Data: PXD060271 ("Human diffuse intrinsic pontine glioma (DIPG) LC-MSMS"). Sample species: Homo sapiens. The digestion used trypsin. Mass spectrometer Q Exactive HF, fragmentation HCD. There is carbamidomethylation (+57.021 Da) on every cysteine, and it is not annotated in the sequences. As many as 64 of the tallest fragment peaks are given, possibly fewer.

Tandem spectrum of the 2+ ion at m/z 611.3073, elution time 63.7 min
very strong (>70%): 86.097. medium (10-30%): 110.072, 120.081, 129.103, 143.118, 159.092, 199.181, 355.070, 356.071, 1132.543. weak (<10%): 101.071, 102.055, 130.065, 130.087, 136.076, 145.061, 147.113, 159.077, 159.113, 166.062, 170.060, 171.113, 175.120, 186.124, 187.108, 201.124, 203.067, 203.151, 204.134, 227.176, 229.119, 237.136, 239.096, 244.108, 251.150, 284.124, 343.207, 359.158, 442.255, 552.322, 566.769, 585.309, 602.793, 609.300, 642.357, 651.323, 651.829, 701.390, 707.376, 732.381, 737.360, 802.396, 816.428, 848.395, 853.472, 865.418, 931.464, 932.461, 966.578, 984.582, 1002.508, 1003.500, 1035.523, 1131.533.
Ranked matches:
1) WGIQQNSGFGK, almost certain
PTMs: none; Theoretical neutral mass: 1220.5938 Da; Mass error: +5.1 ppm; Cleavages seen: 7 of 10; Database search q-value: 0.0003; Organism: Homo sapiens; Precursor neutral mass: 1220.600 Da; Order taken from the database: N6-F9
Fragment matches: L/I immonium 86.097, Q immonium 101.071, F immonium 120.081, y1-18 129.103, y1-17 130.087, y1 147.113, W immonium 159.092, y2-18 186.124, y2-17 187.108, y2 204.134, b2 244.108, p-17^2+ 602.793, y6 609.300, y7 737.360, y8-17 848.395, y8 865.418, y10 1035.523